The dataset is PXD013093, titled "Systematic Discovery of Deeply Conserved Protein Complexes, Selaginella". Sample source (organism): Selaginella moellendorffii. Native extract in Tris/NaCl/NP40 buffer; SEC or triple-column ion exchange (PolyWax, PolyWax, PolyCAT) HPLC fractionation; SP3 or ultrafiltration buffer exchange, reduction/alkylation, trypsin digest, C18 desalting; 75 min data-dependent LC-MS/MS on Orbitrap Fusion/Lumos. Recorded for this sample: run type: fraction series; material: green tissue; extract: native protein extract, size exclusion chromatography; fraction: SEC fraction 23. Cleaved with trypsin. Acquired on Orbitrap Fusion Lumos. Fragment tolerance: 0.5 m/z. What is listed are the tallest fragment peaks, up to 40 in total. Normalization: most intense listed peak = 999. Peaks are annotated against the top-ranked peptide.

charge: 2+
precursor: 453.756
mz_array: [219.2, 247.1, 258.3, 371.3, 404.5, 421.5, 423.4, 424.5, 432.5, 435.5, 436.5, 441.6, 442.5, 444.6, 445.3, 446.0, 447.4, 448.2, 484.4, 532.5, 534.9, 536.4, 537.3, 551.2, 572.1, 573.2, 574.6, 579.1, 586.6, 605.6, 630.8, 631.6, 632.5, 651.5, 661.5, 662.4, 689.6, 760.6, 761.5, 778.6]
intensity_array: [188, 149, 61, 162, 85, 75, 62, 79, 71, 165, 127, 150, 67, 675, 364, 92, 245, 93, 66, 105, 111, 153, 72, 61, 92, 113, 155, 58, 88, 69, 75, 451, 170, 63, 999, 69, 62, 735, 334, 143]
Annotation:
258.3: y2-H2O
371.3: b3
404.5: y6++
423.4: y3
444.6: p-H2O++
484.4: b4
536.4: y4
537.3: y4 M+1
631.6: b5
632.5: b5 M+1
651.5: y5
760.6: b6
761.5: b6 M+1
Sequence: VRDLFEK
Match confidence: 0.90
Also possible: QDKFLQK, probability 0.05
PTMs: none; Theoretical neutral mass: 905.4971 Da; Explained intensity: 43%